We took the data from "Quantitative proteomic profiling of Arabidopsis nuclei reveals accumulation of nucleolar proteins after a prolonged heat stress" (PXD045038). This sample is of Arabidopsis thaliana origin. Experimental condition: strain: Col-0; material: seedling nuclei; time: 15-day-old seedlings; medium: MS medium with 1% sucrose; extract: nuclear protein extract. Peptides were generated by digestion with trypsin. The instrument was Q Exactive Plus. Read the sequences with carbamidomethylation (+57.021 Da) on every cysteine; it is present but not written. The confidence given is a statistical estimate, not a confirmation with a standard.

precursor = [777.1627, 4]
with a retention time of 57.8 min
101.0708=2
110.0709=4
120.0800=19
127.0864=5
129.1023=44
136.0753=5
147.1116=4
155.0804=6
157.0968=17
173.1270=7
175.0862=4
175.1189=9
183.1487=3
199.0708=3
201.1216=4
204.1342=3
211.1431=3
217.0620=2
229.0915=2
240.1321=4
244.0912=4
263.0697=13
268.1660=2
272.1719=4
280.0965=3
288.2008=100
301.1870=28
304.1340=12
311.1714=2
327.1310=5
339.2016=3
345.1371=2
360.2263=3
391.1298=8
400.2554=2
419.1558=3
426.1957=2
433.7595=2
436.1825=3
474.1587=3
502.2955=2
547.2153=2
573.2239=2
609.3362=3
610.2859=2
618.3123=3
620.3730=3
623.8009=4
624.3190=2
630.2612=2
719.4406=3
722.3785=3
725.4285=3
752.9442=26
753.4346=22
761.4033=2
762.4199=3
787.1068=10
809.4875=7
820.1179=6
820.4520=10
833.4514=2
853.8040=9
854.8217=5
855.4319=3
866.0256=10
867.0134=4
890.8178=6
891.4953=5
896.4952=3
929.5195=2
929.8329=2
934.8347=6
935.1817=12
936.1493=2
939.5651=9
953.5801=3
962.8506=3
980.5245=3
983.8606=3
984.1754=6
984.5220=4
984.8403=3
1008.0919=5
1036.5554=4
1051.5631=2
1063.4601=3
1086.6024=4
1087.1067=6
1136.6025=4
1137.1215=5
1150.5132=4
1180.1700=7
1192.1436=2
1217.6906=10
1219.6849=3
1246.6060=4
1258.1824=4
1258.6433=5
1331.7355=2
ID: GVM(ox)DQTVGEGTHFLIPILQRPHIFDIR (prob. 99%)
Elemental formula: C140H221N39O39S
Theoretical neutral mass: 3104.6230 Da
Intensity explained: 60%
Bond coverage: 14 of 26
From protein: Prohibitin-3, mitochondrial (PHB3, O04331)
Protein positions: 49-75
Taxon: Arabidopsis thaliana
Measured neutral mass: 3104.622 Da
Residues whose order the peaks leave open: G1-V2, G8-E9, G10-T11, P16-D25
Assigned peaks: y(1) = 175.1189, y(2) = 288.2008, y(12) 2+ = 752.9442, y(12) 3+ = 502.2955, y(13) 2+ = 809.4875, y(14) 2+ = 866.0256, y(15) 2+ = 939.5651, y(16) 2+ = 1008.0919, y(18) 2+ = 1087.1067, y(20) 2+ = 1180.1700, y(20) 3+ = 787.1068, y(21) 3+ = 820.1179, y(22) 3+ = 853.8040, y(23) 3+ = 896.4952, y(24) 3+ = 934.8347, y(25) 3+ = 983.8606, b(2) = 157.0968, b(3) = 304.1340, b(4) = 419.1558, b(5) = 547.2153, y(8)-NH3 = 1036.5554, b(3)-CH4SO = 240.1321, b(6)-H2O = 630.2612, a(2) = 129.1023, int(TV-CO) = 173.1270, int(IP-CO) = 183.1487, int(TV) = 201.1216, int(IP) = 211.1431, int(DQ) = 244.0912, int(M(ox)D) = 263.0697, int(DQT-H2O) = 327.1310, int(DQT) = 345.1371, int(M(ox)DQ) = 391.1298, imm(Q) = 101.0708, imm(H) = 110.0709, imm(F) = 120.0800, y(21) 3+ M+1 = 820.4520